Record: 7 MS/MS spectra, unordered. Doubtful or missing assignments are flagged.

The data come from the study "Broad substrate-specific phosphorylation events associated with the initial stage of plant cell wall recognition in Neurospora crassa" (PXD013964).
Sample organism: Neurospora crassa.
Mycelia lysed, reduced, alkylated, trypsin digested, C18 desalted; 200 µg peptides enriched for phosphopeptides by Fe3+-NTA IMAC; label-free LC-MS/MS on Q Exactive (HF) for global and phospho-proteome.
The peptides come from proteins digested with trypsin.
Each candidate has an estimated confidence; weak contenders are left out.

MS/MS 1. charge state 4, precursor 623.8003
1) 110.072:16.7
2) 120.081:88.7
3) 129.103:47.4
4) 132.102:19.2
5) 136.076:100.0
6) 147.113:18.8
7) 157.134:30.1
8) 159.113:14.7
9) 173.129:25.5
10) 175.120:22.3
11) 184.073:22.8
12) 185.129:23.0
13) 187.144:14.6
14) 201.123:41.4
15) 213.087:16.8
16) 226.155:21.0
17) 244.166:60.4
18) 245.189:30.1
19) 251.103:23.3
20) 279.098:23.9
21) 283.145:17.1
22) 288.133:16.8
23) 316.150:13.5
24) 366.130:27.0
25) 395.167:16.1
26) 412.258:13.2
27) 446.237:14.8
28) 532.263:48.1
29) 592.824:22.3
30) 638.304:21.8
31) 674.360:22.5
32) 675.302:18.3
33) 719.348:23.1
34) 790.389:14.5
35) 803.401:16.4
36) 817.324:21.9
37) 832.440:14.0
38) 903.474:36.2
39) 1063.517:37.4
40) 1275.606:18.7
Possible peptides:
1. ITT[+79.9663]PTSSAGTFYFEDRPKPAPK via the M+1 peak (25%)
2. ITTPTSS[+79.9663]AGTFYFEDRPKPAPK via the M+1 peak (10%)
3. ITTPTS[+79.9663]SAGTFYFEDRPKPAPK via the M+1 peak (10%)
4. IT[+79.9663]TPTSSAGTFYFEDRPKPAPK via the M+1 peak (5%)
Positional isomers that this scan does not fully resolve.
Interpreted peaks for the leading candidate: imm Y = 136.076, imm F = 120.081, y2 = 244.166, y1-H2O = 129.103, y11++ = 674.360, y10++ = 592.824, y2-H2O = 226.155, y1 = 147.113, a2 = 187.144, y4 = 412.258

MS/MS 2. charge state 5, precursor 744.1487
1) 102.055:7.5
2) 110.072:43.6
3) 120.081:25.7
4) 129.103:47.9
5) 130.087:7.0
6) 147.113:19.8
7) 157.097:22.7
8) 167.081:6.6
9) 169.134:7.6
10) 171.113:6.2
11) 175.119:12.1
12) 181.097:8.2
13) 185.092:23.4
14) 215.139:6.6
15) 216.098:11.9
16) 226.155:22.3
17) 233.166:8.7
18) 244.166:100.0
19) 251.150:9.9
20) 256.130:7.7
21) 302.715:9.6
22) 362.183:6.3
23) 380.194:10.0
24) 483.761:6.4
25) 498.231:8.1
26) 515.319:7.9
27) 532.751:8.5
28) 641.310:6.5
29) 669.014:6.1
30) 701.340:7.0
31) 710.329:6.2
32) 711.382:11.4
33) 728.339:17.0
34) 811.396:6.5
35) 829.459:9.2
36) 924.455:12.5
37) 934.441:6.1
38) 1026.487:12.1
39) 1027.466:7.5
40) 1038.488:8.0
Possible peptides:
1. IFEHNSPVNTPSPSAATEEISKNDLES[+79.9663]PERDPK via the M+1 peak (25%)
2. IFEHNSPVNTPS[+79.9663]PSAATEEISKNDLESPERDPK via the M+1 peak (10%)
3. IFEHNSPVNT[+79.9663]PSPSAATEEISKNDLESPERDPK via the M+1 peak (10%)
4. IFEHNSPVNTPSPSAATEEIS[+79.9663]KNDLESPERDPK via the M+1 peak (5%)
Positional isomers that this scan does not fully resolve.
Interpreted peaks for the leading candidate: y2 = 244.166, y1-H2O = 129.103, imm H = 110.072, imm F = 120.081, int(SP) = 185.092, int(SP-CO) = 157.097, y2-H2O = 226.155, y1 = 147.113, b6 = 728.339, b8 = 924.455, int(NT) = 216.098, a2 = 233.166, int(PERD) = 498.231, b9 = 1038.488, int(PSA) = 256.130, imm E = 102.055, y1-NH3 = 130.087, int(SP-H2O) = 167.081, b5 = 641.310, b6-H2O = 710.329, y16-H3PO4++ = 934.441

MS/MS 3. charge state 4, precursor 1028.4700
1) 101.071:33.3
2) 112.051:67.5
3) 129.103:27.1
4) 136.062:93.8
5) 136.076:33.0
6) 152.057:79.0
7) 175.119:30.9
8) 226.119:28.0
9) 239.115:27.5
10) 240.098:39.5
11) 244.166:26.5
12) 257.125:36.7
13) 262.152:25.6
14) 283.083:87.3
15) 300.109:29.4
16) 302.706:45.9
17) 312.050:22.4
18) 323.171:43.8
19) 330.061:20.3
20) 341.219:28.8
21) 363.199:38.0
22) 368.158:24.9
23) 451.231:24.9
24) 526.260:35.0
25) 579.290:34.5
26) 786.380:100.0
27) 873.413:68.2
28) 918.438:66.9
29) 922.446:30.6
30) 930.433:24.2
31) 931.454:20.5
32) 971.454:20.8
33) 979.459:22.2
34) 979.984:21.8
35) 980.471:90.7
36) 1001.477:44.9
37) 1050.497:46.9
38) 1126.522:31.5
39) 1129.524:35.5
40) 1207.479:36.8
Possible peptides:
1. QS[+79.9663]PTRPNEYAPPQSQQQQQPPQQQQQQSPYYTSR via the M+2 peak (70%)
2. QSPT[+79.9663]RPNEYAPPQSQQQQQPPQQQQQQSPYYTSR via the M+2 peak (10%)
Positional isomers that this scan does not fully resolve.
Interpreted peaks for the leading candidate: y6 = 786.380, y7 = 873.413, y15++ = 918.438, y8 = 1001.477, int(PPQ) = 323.171, y3 = 363.199, b10-NH3 = 1207.479, y9 = 1129.524, y4 = 526.260, int(PPQQQ) = 579.290, a1 = 101.071, imm Y = 136.076, b10-H3PO4 = 1126.522, y1 = 175.119, y2 = 262.152, int(QQPP) = 451.231

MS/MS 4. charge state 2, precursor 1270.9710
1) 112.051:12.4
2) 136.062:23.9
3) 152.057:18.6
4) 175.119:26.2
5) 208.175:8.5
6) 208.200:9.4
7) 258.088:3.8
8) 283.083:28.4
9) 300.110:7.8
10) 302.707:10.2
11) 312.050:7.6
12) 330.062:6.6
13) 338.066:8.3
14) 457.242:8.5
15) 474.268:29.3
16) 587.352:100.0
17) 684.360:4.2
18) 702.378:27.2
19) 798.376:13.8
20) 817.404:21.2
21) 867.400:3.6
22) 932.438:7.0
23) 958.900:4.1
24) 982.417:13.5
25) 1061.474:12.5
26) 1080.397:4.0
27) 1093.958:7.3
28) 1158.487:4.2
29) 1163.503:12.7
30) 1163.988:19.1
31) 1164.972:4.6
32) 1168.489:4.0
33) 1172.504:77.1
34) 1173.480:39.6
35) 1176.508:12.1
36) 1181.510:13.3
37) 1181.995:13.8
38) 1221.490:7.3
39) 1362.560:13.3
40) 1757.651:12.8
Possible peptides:
1. S[+79.9663]ASAEVRDS[+79.9663]DADDEDDDLPTTR via the M+1 peak (50%)
2. SAS[+79.9663]AEVRDS[+79.9663]DADDEDDDLPTTR via the M+1 peak (50%)
Positional isomers that this scan does not fully resolve.
Source protein: Myosin class II heavy chain (NCU09104, Q7SFP6); Protein's organism: Neurospora crassa
Interpreted peaks for the leading candidate: y5 = 587.352, y4 = 474.268, y6 = 702.378, y1 = 175.119, y7 = 817.404, b8-H3PO4 = 798.376, y12 = 1362.560, y9 = 1061.474, y10 = 1176.508, y4-NH3 = 457.242, precursor-H3PO4++ = 1221.490, y8 = 932.438, y10-H2O = 1158.487, y6-H2O = 684.360, y17-H3PO4++ = 958.900, b10-H3PO4 = 1080.397

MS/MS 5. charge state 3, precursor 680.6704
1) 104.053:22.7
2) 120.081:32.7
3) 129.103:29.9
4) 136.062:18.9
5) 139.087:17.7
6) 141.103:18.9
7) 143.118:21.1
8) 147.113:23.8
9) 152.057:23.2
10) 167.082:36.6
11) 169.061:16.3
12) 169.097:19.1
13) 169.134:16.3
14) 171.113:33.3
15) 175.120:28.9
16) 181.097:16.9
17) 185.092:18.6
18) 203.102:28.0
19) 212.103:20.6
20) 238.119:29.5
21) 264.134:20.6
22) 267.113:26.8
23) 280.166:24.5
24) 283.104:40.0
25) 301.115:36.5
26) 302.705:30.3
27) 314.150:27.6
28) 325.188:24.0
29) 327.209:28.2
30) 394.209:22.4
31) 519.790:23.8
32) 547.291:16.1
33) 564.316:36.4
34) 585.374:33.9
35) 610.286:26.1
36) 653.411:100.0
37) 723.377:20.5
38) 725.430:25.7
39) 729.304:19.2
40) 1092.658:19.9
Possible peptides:
1. VAS[+79.9663]PLNPTTLNQLNM[+15.9949]TTK via the M+1 peak (75%)
2. VASPLNPTT[+79.9663]LNQLNM[+15.9949]TTK via the M+1 peak (5%)
Positional isomers that this scan does not fully resolve.
Interpreted peaks for the leading candidate: b6-H3PO4 = 564.316, b2 = 171.113, y1-H2O = 129.103, y5 = 610.286, y1 = 147.113, imm M = 104.053, a2 = 143.118, y6 = 723.377

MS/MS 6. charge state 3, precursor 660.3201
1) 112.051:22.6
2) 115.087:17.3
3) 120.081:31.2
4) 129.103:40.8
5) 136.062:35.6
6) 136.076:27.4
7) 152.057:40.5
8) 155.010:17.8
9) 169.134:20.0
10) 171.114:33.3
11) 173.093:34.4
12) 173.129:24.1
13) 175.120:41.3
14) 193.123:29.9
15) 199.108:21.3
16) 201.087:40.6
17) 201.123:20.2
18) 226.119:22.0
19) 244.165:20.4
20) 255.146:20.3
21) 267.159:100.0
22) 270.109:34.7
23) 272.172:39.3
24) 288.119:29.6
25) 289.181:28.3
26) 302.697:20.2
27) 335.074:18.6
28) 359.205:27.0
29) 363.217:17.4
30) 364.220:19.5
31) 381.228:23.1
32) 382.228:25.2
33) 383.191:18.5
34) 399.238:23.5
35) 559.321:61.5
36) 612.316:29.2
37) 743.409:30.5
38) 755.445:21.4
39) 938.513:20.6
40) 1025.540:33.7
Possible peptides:
1. AESLLGSPTSGGS[+79.9663]PVSLSPR (95%)
Elemental formula: C80H136N23O33P; Source protein: prephenate dehydratase (NCU00409, U9W8M3); Protein's organism: Neurospora crassa
Interpreted peaks: y5 = 559.321, y1 = 175.120, b2 = 201.087, y2 = 272.172, b3-H2O = 270.109, a2 = 173.093, y11-H3PO4 = 1025.540, b3 = 288.119, y13-H3PO4++ = 612.316, y3 = 359.205, y7 = 755.445, y10-H3PO4 = 938.513, y2-NH3 = 255.146, b4-H2O = 383.191

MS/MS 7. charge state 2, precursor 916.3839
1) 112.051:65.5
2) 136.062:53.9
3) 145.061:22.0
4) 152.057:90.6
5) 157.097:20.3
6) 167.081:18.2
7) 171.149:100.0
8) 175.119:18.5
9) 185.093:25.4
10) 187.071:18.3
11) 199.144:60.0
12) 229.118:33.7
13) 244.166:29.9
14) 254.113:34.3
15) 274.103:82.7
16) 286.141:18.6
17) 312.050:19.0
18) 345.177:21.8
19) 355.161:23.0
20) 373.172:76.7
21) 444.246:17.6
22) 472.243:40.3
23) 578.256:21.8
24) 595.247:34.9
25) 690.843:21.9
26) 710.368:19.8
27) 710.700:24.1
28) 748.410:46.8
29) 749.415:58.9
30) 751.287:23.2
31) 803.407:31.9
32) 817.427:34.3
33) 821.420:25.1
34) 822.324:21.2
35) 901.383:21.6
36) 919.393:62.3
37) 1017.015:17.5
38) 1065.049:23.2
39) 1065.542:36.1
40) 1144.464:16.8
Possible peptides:
1. VVSGEVENPASS[+79.9663]PSS[+79.9663]PK via the M+1 peak (50%)
2. VVSGEVENPAS[+79.9663]SPSS[+79.9663]PK via the M+1 peak (15%)
3. VVSGEVENPASS[+79.9663]PS[+79.9663]SPK via the M+1 peak (5%)
Positional isomers that this scan does not fully resolve.
Interpreted peaks for the leading candidate: a2 = 171.149, int(SGE) = 274.103, int(VSGE) = 373.172, y9-H3PO4 = 919.393, b2 = 199.144, b5 = 472.243, y5 = 595.247, y2 = 244.166, y8-H3PO4 = 822.324, int(GEV) = 286.141, a5 = 444.246